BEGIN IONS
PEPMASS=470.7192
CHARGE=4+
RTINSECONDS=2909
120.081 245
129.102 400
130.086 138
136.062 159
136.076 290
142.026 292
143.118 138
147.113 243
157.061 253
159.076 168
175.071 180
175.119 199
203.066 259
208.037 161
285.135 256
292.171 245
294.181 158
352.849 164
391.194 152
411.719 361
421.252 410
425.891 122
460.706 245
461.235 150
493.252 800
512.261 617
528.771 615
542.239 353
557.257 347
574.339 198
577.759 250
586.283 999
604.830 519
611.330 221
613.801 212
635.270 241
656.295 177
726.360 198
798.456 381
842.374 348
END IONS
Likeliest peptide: FHGLGVDAYDRLS[Phospho]HGR (0.90)
Modified residues: phosphorylation on S13 | Bonds covered: 7 of 15 | Taxon: Pseudomonas aeruginosa | Neutral mass: 1878.848 Da | Order not fixed by the main ion series: F1-H2, G3-G5, D10-G15
Assignments: {"175.119": "y1", "460.706": "y7++", "542.239": "y8++", "577.759": "y9++", "635.270": "y10++", "285.135": "b2", "512.261": "b5", "611.330": "b6", "726.360": "b7", "411.719": "y7-H3PO4++", "493.252": "y8-H3PO4++", "528.771": "y9-H3PO4++", "586.283": "y10-H3PO4++", "120.081": "imm. F", "136.076": "imm. Y"}

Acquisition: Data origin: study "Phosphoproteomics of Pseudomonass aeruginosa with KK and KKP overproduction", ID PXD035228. The origin of the sample is Pseudomonas aeruginosa PAO1. Sample details: strain: PAO1; genotype: overexpression of pfkA-pfkB-pfpC (KKP) from pHERD20T; treatment: L-arabinose induction; medium: LB with ampicillin. The protein sample was treated with trypsin for digestion. Setup: Q Exactive HF, HCD.